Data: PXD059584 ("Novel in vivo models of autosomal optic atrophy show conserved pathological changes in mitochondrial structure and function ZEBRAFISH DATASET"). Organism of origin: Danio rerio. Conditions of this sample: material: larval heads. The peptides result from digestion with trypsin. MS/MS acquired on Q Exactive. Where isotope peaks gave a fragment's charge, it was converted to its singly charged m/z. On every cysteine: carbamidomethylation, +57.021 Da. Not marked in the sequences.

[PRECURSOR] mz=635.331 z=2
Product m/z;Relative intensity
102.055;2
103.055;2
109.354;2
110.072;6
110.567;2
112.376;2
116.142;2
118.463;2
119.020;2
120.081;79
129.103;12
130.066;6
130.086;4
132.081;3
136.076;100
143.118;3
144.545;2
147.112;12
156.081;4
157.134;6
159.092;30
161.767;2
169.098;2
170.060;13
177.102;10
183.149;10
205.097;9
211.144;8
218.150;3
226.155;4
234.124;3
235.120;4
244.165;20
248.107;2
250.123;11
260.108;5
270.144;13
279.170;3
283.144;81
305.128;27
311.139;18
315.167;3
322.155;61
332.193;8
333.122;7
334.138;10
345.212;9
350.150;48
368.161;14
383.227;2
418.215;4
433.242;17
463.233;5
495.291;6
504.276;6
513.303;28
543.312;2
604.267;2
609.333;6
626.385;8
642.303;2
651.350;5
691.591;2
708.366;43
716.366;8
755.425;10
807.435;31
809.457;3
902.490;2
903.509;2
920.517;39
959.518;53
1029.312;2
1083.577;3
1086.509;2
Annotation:
m/z 120.081: imm F
m/z 129.103: y_1-H2O
m/z 130.086: y_1-NH3
m/z 136.076: imm Y
m/z 147.112: y_1
m/z 159.092: imm W
m/z 177.102: internal-GF-CO
m/z 205.097: internal-GF
m/z 218.150: y_2
m/z 315.167: y_3-NH3
m/z 322.155: a_2
m/z 332.193: y_3
m/z 350.150: b_2
m/z 433.242: y_4
m/z 463.233: b_3
m/z 504.276: y_5
m/z 651.350: y_6
m/z 708.366: y_7
m/z 807.435: y_8
m/z 920.517: y_9
m/z 1083.577: y_10
Likeliest peptide: WYLVGFATNAK, probability 90%
Mods: none; Chemical formula: C62H88N14O15; Calculated mass: 1268.6554 Da; Bonds covered: 10 of 10; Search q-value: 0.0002